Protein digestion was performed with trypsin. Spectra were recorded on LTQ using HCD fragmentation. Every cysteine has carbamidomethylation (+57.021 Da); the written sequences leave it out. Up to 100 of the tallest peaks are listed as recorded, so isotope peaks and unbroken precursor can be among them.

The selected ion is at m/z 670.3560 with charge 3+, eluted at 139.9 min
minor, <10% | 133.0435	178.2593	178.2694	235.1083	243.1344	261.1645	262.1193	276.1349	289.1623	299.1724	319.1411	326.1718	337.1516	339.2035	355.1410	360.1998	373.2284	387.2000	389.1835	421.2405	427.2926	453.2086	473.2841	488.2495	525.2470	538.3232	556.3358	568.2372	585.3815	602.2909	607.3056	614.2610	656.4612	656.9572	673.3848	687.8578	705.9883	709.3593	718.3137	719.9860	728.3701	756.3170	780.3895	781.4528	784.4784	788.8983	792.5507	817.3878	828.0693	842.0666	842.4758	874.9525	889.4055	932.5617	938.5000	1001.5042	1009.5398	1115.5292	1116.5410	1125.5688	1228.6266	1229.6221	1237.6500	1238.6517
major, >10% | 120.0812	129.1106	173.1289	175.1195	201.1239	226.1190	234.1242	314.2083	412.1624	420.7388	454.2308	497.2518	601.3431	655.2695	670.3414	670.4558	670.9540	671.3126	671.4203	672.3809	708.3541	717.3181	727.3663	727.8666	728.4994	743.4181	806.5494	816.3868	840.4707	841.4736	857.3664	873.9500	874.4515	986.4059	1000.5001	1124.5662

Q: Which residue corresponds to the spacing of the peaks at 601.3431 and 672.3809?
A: Gap of 71.0378 observed, consistent with residue mass 71.0371 for alanine (A).

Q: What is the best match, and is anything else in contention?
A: TVILEPQLDCPAAQLANR
Confidence in the match: very high, 99%

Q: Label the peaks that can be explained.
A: y8 at 840.4707 | y8 isotope at 841.4736 | y6 at 672.3809 | a2 at 173.1289 | b2 at 201.1239 | y13^2 at 727.3663 | int PQLD at 454.2308 | y1 at 175.1195 | y8^2 at 420.7388 | y5 at 601.3431 | b3 at 314.2083 | y9 at 1000.5001 | y13^2 isotope at 727.8666 | y7 at 743.4181 | y10 at 1115.5292 | y4 at 473.2841 | y3 at 360.1998 | b5 at 556.3358 | y9 isotope at 1001.5042 | y8^2 isotope at 421.2405 | y6 isotope at 673.3848 | y13^2 2nd isotope at 728.3701 | int LAN at 299.1724 | int PQLDC at 614.2610 | y10 isotope at 1116.5410 | y8 2nd isotope at 842.4758 | b4 at 427.2926 | imm. C(cam) at 133.0435 | b5-H2O at 538.3232 | b7 at 781.4528 | y2 at 289.1623 | int PQL at 339.2035

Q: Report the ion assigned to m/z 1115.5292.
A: m/z 1115.5292 is y10: the last 10 residues (DCPAAQLANR), charge 1+.

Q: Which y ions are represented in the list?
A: y1, y2, y3, y4, y5, y6, y7, y8, y9, y10 and y13.